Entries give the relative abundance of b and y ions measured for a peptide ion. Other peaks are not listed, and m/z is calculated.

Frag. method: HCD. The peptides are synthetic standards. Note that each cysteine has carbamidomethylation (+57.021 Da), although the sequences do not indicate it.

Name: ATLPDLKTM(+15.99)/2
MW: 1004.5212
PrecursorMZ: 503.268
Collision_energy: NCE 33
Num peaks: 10
166.053 3 y1
173.092 18 b2
267.101 13 y2
360.683 100 y6 2+
395.196 21 y3
417.225 8 y7 2+
508.280 36 y4
623.307 35 y5
720.360 98 y6
833.444 5 y7

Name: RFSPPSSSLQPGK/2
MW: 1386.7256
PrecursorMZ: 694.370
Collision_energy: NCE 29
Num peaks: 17
147.113 6 y1
204.134 6 y2
301.187 100 y3
304.177 1 b2
391.209 4 b3
423.709 1 b8 2+
429.246 2 y4
480.251 2 b9 2+
544.280 2 b10 2+
592.807 2 b11 2+
672.346 2 b6
759.378 2 b7
846.410 6 b8
959.495 13 b9
997.531 3 y10
1087.553 84 b10
1241.627 2 b12

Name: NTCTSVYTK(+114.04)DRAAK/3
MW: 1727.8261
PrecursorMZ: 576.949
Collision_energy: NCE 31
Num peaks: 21
147.113 7 y1
216.098 20 b2
218.150 3 y2
289.187 2 y3
376.129 3 b3
401.730 2 y6 2+
445.288 9 y4
452.254 7 y7 2+
533.786 26 y8 2+
560.315 6 y5
583.320 15 y9 2+
626.836 39 y10 2+
677.360 74 y11 2+
757.375 100 y12 2+
791.868 4 b13 2+
802.453 6 y6
807.899 16 y13 2+
903.501 13 y7
1066.564 14 y8
1165.632 2 y9
1252.664 2 y10

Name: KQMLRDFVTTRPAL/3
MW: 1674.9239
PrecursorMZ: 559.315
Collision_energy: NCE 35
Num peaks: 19
132.102 5 y1
257.161 3 b2
300.192 7 y3
329.698 1 y6 2+
386.710 3 b6 2+
456.293 2 y4
460.245 2 b7 2+
509.779 2 b8 2+
510.280 3 y9 2+
557.341 7 y5
588.330 4 y10 2+
644.872 9 y11 2+
658.388 24 y6
688.877 2 b11 2+
710.392 70 y12 2+
757.457 7 y7
774.422 100 y13 2+
904.525 6 y8
1019.552 4 y9

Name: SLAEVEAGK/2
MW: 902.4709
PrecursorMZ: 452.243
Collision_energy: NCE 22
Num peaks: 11
201.123 51 b2
204.134 2 y2
272.160 9 b3
275.171 3 y3
352.185 6 y7 2+
401.203 3 b4
404.214 5 y4
408.727 5 y8 2+
503.282 11 y5
632.325 17 y6
703.362 100 y7